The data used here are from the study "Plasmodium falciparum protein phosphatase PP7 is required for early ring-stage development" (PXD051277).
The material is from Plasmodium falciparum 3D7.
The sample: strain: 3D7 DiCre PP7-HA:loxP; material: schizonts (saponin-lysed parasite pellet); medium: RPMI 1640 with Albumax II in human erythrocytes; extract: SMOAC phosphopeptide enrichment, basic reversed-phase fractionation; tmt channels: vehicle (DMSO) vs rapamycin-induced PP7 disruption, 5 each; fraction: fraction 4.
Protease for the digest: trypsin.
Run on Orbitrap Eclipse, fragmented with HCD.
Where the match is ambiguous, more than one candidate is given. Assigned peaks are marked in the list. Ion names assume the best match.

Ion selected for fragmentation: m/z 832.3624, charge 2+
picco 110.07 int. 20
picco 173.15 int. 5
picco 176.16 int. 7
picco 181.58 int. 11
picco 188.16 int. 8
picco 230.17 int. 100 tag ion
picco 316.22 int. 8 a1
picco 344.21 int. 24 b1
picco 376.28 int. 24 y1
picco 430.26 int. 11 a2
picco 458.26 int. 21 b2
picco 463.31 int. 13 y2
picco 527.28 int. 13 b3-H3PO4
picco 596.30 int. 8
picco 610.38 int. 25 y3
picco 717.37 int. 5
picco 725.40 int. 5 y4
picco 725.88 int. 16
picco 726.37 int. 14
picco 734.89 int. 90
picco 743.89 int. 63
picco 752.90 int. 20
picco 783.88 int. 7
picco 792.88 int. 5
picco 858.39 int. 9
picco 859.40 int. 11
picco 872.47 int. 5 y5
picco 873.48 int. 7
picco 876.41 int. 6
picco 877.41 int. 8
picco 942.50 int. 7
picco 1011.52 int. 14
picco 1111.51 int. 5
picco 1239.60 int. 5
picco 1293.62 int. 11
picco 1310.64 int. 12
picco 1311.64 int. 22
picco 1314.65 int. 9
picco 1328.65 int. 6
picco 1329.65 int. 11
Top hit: (+229.16)-NNS(+79.97)S(+79.97)FDFSK(+229.16) (confidence 99%)
Formula: C61[13C]8H106N14[15N]2O27P2
Precursor mass error: +0.3 ppm
Bond coverage: 7 of 8
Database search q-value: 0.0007
Order not shown by the fragments: none